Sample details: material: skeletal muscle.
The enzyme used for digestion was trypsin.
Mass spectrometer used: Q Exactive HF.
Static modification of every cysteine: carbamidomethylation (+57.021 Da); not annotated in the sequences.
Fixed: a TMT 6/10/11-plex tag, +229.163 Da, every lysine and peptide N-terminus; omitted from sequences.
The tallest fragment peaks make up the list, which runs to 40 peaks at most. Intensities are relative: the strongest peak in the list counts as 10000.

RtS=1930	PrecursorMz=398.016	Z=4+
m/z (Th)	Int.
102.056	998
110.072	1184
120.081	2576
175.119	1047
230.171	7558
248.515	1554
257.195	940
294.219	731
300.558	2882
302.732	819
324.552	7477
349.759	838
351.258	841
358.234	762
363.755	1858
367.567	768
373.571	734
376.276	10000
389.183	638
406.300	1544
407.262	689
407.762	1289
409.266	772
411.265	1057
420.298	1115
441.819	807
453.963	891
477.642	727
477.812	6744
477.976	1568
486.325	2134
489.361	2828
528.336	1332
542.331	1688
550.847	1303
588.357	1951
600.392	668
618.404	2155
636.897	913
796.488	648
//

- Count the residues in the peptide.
  It has 7 residues.

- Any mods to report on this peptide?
  No, there is none to report.

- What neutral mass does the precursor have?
  The m/z less the proton mass (1.00728), all multiplied by 4, is 1588.035 Da.

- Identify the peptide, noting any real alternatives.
  #1 KRLDELK (0.85)
#2 RVKEELK (0.05)

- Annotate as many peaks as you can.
  y1+: 376.276
tag ion: 230.171
b4+++: 324.552
b4-NH3++: 477.812
y2+: 489.361
y3+: 618.404
b4++: 486.325
b2-NH3++: 363.755
b5-NH3++: 542.331
b2+++: 248.515
b5++: 550.847
b3-NH3++: 420.298
Imm-E: 102.056
b5+++: 367.567
b1++: 294.219
y3-H2O+: 600.392

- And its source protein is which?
  ATP synthase F(0) complex subunit e, mitochondrial (Atp5me, Q06185), residues 49 to 55.